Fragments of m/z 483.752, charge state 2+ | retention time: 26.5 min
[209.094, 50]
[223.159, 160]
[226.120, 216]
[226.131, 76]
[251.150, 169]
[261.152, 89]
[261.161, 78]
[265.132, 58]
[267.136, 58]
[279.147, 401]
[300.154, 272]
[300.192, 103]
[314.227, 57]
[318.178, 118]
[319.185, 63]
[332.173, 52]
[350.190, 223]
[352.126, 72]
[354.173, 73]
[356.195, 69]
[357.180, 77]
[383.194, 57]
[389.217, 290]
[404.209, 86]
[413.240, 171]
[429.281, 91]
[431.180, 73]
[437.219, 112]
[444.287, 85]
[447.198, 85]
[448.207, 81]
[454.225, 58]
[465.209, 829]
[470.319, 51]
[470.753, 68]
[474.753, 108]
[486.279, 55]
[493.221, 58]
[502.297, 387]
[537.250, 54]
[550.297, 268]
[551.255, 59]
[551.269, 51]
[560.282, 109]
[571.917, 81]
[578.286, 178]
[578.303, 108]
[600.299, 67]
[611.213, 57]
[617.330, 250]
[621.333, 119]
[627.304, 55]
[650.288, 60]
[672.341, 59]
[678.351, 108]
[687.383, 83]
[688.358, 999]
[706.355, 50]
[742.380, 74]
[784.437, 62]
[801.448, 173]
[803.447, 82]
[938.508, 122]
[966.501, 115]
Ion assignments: {"y(7)+": 688.358, "b(4)+": 465.209, "b(2)+": 279.147, "y(5)+": 502.297, "y(4)+": 389.217, "internal-IAD": 300.154, "a(5)+": 550.297, "y(6)+": 617.330, "b(5)+": 578.286, "y(8)+": 801.448, "internal-IADL": 413.240, "a(2)+": 251.150, "y(3)+": 318.178, "prec+": 966.501, "b(5)-H2O+": 560.282, "prec-H2O++": 474.753, "y(2)+": 261.152, "b(4)-H2O+": 447.198, "internal-DLAG": 357.180, "internal-LAGN": 356.195, "y(6)-NH3+": 600.299, "b(3)-H2O+": 332.173, "b(7)+": 706.355}
Interpretation: [Formyl]-HIADLAGNK
Confidence: 90%
Molecular formula: C41H67N13O14
Calculated mass: 965.4930 Da
Bonds covered: 7 of 8
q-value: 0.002
Observed mass: 965.489 Da

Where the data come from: The sample: extract: PBS wash with protease inhibitors. The protease used was trypsin. What were the spectra measured on? timsTOF Pro.